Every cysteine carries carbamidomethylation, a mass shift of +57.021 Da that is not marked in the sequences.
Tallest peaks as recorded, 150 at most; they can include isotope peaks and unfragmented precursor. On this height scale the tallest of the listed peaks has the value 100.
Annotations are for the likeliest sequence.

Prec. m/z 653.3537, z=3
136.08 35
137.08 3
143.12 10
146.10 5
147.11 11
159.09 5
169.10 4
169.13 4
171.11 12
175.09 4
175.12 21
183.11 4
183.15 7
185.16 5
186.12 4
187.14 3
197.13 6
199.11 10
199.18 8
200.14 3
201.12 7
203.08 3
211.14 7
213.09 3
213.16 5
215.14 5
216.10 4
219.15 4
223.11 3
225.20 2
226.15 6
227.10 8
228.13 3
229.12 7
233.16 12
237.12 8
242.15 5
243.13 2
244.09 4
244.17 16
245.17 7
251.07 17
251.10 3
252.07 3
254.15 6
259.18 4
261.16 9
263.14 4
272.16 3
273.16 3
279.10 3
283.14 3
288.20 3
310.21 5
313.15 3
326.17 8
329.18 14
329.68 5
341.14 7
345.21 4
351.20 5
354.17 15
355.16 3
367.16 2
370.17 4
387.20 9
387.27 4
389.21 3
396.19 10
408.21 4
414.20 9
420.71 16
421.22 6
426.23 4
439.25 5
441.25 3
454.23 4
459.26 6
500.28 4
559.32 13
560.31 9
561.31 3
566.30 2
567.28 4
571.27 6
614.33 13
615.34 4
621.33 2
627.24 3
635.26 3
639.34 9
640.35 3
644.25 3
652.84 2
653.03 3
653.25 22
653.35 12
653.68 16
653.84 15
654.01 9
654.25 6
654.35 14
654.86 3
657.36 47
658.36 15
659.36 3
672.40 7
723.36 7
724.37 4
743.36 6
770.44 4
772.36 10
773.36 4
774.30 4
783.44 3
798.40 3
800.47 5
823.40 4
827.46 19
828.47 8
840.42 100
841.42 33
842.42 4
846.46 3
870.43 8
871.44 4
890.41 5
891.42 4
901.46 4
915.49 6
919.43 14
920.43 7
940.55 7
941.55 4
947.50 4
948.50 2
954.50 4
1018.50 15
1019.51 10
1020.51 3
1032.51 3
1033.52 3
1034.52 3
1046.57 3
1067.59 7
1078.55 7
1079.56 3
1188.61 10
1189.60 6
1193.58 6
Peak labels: 147.11 = y1 | 244.17 = y2 | 345.21 = y3 | 459.26 = y5 | 560.31 = y6 | 657.36 = y7 | 329.18 = y7^2 | 770.44 = y8 | 827.46 = y9 | 940.55 = y10 | 226.15 = b2 | 772.36 = b7 | 919.43 = b8 | 1018.50 = b9 | 1188.61 = b11 | 441.25 = y5-H2O | 639.34 = y7-H2O | 653.35 = precursor^3 | 216.10 = int TGG | 313.15 = int PTGG | 367.16 = int PGPD | 414.20 = int PTGGT | 136.08 = imm(Y) | 137.08 = imm(Y) iso1 | 329.68 = y7^2 iso1 | 561.31 = y6 iso1 | 640.35 = y7-H2O iso1 | 653.68 = precursor^3 iso1 | 654.01 = precursor^3 iso2 | 658.36 = y7 iso1 | 659.36 = y7 iso2 | 773.36 = b7 iso1 | 828.47 = y9 iso1 | 920.43 = b8 iso1 | 941.55 = y10 iso1 | 1019.51 = b9 iso1 | 1020.51 = b9 iso2 | 1189.60 = b11 iso1
Ranked matches:
- KPGPDNYFVLGLPTGGTPK: 0.99
Mods: none
Theoretical neutral mass: 1957.0309 Da
Precursor error: +4.3 ppm
Share of listed intensity explained: 33%
Bond coverage: 12 of 18
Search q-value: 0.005
Order not fixed by the main ion series: K1-P2, G3-Y7

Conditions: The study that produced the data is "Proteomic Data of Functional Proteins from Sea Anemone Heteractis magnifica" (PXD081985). Recorded for this sample: organism: Heteractis magnifica; material: tentacle tissue. The proteins were cleaved with trypsin. How were the spectra acquired? On Q Exactive, using HCD.